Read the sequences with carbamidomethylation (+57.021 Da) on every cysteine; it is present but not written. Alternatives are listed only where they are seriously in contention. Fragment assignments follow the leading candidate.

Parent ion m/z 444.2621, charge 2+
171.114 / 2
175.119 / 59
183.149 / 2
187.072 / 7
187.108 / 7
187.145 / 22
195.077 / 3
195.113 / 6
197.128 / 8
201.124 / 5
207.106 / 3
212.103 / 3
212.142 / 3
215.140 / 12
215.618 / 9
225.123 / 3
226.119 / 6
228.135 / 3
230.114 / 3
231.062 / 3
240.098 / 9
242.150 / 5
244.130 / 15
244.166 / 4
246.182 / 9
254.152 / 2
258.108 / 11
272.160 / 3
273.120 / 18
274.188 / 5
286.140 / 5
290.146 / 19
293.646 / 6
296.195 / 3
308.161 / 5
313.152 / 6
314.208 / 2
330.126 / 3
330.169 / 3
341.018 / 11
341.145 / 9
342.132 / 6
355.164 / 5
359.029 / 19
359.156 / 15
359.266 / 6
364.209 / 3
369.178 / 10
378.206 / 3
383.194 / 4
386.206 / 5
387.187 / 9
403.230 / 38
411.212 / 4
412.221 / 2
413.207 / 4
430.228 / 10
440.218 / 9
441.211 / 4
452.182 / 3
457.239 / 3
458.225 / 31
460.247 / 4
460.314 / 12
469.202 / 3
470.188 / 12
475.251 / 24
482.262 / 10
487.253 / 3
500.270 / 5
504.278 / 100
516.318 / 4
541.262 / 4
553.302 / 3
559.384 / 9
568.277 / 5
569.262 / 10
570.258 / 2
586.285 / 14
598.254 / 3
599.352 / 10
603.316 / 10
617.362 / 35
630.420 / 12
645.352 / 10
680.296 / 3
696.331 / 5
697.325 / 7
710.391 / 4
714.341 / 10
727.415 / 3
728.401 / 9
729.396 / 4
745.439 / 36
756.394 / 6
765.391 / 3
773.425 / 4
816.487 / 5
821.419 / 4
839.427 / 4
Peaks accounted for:
m/z 246.182: y2+ +VK
m/z 359.266: y3+ +L
m/z 460.314: y4+ +T
m/z 559.384: y5+ +V
m/z 630.420: y6+ +A
m/z 745.439: y7+ +D
m/z 816.487: y8+ +A
m/z 258.108: b3+ +AAD
m/z 240.098: b3-H2O+
m/z 230.114: a3+
Ranked matches:
1. AADAVTLVK - high
Molecular formula: C39H70N10O13; Precursor error: -3.1 ppm; Matched intensity: 12%; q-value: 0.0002; Order taken from the database: V8-K9

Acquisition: This sample is of Mustela nigripes origin. Recorded for this sample: material: semen (pooled by diet group); method: C18 nanoLC 60 min, Orbitrap Exploris 480, data-dependent acquisition. The peptides come from proteins digested with trypsin.